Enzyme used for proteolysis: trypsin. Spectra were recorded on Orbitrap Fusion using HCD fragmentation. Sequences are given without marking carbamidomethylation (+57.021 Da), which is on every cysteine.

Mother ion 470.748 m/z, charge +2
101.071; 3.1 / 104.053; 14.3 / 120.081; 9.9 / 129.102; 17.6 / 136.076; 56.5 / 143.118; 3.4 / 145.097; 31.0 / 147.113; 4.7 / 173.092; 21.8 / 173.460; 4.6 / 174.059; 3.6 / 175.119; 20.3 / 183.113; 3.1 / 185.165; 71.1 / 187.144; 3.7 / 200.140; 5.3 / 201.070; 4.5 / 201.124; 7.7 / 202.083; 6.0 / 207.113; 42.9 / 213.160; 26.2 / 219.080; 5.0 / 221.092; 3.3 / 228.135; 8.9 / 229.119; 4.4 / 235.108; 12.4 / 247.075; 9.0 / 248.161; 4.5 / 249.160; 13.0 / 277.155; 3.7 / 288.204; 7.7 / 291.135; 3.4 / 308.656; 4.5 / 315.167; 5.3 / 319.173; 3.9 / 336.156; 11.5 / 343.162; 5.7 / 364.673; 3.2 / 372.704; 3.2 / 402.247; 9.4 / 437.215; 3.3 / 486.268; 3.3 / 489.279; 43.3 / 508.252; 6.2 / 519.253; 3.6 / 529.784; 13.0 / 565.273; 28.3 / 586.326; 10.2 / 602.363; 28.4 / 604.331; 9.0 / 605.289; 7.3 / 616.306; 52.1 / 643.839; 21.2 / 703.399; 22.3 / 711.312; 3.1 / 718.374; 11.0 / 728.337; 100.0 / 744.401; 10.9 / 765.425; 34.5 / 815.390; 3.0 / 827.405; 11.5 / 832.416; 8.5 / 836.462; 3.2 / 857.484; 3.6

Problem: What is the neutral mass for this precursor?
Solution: Taking the proton mass 1.00728 off the m/z and then multiplying by 2 gives 939.481 Da.

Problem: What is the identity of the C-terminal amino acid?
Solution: Arginine, symbol R.

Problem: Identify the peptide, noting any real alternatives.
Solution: IVYGAFDR
Confidence: 0.99

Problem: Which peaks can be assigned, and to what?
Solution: imm. F at 120.081, imm. Y at 136.076, y1 at 175.119, a2 at 185.165, b2 at 213.160, y6++ at 364.673, y3 at 437.215, b5-H2O at 486.268, y4 at 508.252, y5 at 565.273, y6-NH3 at 711.312, y6 at 728.337, y7 at 827.405

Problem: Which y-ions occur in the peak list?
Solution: y1, y3, y4, y5, y6 and y7.

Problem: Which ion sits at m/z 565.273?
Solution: The peak at m/z 565.273 is the ion y5, which here means the last 5 residues (GAFDR), charge 1+.